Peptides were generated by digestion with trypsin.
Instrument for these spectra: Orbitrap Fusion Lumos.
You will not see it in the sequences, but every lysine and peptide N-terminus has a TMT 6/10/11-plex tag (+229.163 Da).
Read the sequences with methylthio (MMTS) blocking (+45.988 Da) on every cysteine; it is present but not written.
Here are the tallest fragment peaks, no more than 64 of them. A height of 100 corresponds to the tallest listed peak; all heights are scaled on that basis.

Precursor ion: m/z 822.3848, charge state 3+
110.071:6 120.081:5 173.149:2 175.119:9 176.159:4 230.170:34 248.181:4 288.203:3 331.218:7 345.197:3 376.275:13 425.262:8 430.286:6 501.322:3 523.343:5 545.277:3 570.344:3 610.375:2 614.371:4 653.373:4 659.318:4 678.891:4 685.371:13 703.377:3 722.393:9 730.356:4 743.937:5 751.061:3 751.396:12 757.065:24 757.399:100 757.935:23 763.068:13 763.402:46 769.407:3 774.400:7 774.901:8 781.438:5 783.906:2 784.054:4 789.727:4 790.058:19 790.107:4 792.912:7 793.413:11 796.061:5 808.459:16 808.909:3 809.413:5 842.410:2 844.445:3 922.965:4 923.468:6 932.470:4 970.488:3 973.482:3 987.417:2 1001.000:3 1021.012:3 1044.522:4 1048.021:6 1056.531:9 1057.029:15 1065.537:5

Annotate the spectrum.
175.119 y1 | 288.203 y2 | 425.262 y3 | 653.373 y5 | 331.218 b1 | 430.286 b2 | 501.322 b3 | 722.393 y6-98 | 792.912 y11-98^2+ | 570.344 b4-98 | 685.371 b5-98 | 774.400 b10-98^2+ | 789.727 precursor-98^3+ | 110.071 immonium H | 230.170 tag ion | 774.901 b10-98^2+ isotope | 793.413 y11-98^2+ isotope

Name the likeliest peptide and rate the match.
TVAS(+79.97)DLQKCDS(+79.97)VEHLR (near certain, 99%)

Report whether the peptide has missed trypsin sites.
Cleavage was missed after K8, for a total of 1.

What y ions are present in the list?
y1, y2, y3 and y5.